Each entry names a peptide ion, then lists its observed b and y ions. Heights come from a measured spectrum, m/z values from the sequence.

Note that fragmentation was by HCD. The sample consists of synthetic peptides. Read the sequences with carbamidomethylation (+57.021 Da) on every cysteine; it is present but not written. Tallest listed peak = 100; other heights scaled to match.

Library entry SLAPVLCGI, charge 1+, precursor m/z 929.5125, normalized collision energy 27
201.1234 3 b2
272.1605 6 b3
349.1540 18 y3
369.2133 7 b4
462.2381 19 y4
468.2816 18 b5
581.3657 21 b6
658.3593 100 y6
729.3964 21 y7
741.3964 11 b7
798.4178 6 b8

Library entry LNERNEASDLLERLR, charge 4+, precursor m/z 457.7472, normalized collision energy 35
175.1190 8 y1
222.6557 7 y3^2
228.1343 2 b2
288.2030 2 y2
343.7190 3 y5^2
400.2610 49 y6^2
457.7745 8 y7^2
491.2707 8 y12^3
501.2906 26 y8^2
534.2849 28 y13^3
536.8091 16 y9^2
572.2992 100 y14^3
601.3304 3 y10^2
658.3519 5 y11^2
686.4308 1 y5
756.3635 1 b6

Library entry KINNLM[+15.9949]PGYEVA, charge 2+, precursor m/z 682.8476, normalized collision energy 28
189.1234 36 y2
242.1863 1 b2
356.2292 3 b3
365.6995 7 b6^2
414.2258 2 b7^2
442.7366 16 b8^2
481.2293 1 y4
524.2682 17 b9^2
583.3562 15 b5
588.7896 14 b10^2
635.3035 56 y6
638.3237 7 b11^2
730.3916 100 b6
782.3389 5 y7
827.4444 3 b7
884.4658 20 b8
1047.5292 23 b9
1176.5718 46 b10
1236.5929 2 y11